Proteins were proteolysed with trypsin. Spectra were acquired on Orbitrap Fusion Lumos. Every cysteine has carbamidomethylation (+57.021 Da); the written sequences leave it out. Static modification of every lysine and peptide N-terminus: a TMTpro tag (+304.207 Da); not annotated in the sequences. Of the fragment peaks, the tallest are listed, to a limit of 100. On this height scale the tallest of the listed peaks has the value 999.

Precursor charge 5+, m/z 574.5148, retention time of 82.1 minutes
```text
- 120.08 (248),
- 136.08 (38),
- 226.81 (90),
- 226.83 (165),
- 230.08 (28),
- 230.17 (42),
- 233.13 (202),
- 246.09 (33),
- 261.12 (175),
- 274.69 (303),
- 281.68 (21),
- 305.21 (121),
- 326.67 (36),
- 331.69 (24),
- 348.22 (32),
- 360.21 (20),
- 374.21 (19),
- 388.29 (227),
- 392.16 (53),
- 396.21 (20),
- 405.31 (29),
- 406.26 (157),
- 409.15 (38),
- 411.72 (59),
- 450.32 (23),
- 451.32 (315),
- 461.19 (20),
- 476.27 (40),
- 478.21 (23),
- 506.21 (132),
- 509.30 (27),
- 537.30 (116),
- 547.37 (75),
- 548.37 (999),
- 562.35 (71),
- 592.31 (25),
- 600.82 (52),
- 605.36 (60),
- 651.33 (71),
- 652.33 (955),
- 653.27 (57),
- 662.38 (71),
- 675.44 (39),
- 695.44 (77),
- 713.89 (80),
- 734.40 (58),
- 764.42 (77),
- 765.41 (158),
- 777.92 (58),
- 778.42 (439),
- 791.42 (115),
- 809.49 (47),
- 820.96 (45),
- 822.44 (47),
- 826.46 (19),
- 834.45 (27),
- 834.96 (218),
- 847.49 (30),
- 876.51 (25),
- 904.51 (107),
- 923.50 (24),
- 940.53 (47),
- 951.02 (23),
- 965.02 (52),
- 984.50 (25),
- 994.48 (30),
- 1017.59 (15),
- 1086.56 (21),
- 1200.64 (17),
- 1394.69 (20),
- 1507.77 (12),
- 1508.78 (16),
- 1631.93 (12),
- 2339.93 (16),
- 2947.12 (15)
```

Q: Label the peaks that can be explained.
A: {"120.08": "imm(F)", "136.08": "imm(Y)", "230.08": "internal-GGD", "233.13": "internal-PY-CO", "246.09": "internal-MN", "261.12": "internal-PY", "274.69": "y2++", "305.21": "whole tag", "348.22": "y3++", "374.21": "internal-LPY", "392.16": "internal-PYM", "406.26": "b1", "409.15": "internal-YMN", "451.32": "y1", "506.21": "internal-PYMN", "509.30": "a2", "537.30": "b2", "548.37": "y2", "562.35": "internal-KE", "592.31": "y7-NH3++", "600.82": "y7++", "605.36": "internal-GDK", "652.33": "b3", "653.27": "internal-PYMNF", "662.38": "internal-GGDK", "675.44": "internal-KEL", "695.44": "y3", "713.89": "b8++", "734.40": "internal-GDKE", "765.41": "b4", "778.42": "b9++", "809.49": "y4", "822.44": "b5", "834.96": "b10++", "923.50": "y5-NH3", "940.53": "y5", "965.02": "b12++", "994.48": "b7", "1086.56": "y6-NH3", "1200.64": "y7"}

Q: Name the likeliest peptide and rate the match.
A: TMDIGGDKELPYMNFPK
Confidence: 99%

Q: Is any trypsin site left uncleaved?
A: Count: 1. Location: after K8.

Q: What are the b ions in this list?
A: b1, b2, b3, b4, b5, b7, b8, b9, b10 and b12.

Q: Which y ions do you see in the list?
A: y1, y2, y3, y4, y5 and y7.

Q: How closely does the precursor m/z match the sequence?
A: The theoretical m/z is 574.5149, which gives an error of -0.2 ppm.